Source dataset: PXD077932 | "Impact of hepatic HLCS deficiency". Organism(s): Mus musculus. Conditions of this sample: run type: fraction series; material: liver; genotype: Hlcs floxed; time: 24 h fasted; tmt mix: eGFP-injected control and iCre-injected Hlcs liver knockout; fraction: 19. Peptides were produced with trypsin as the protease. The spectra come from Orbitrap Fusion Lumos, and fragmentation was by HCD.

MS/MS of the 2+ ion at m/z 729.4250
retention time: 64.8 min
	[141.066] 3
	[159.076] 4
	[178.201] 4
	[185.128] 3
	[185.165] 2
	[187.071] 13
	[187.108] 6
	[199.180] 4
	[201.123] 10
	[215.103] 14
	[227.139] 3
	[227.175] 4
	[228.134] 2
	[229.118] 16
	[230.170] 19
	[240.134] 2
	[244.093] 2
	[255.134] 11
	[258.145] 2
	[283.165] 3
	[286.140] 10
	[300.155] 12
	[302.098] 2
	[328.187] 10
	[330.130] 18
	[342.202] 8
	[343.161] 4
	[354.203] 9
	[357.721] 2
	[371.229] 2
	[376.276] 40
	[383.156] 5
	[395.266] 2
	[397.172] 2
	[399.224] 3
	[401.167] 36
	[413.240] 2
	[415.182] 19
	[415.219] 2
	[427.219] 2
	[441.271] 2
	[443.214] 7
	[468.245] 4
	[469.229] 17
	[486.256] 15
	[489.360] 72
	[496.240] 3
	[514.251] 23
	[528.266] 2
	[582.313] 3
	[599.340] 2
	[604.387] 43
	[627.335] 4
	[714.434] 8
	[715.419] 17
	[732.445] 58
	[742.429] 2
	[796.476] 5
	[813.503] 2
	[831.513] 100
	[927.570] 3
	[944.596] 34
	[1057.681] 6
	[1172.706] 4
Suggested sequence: ADVDLIVQDLK[TMT6plex] 99%
Elemental formula: C62[13C]4H113N14[15N]O21; Theoretical neutral mass: 1456.8340 Da; Error: +1.0 ppm; Share of listed intensity explained: 84%; Bond coverage: 9 of 10; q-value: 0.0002; Protein: Selenocysteine lyase (Scly, Q9JLI6)
Interpreted peaks:
y_1	376.276
y_2	489.360
y_3	604.387
y_4	732.445
y_5	831.513
y_6	944.596
y_7	1057.681
y_8	1172.706
b_2	187.071
b_3	286.140
b_4	401.167
b_5	514.251
b_6	627.335
y_4-H2O	714.434
y_4-NH3	715.419
y_5-H2O	813.503
y_6-NH3	927.570
b_4-H2O	383.156
b_5-H2O	496.240
a_2	159.076
a_3	258.145
a_5	486.256
a_6	599.340
int DV-CO	187.108
int LI-CO	199.180
int DL-CO	201.123
int DV	215.103
int LI	227.175
int VQ	228.134
int DL	229.118
int QD	244.093
int VDL	328.187
int DVD	330.130
int DLI	342.202
int VQD	343.161
int VDLI	441.271
int DVDL	443.214
whole tag	230.170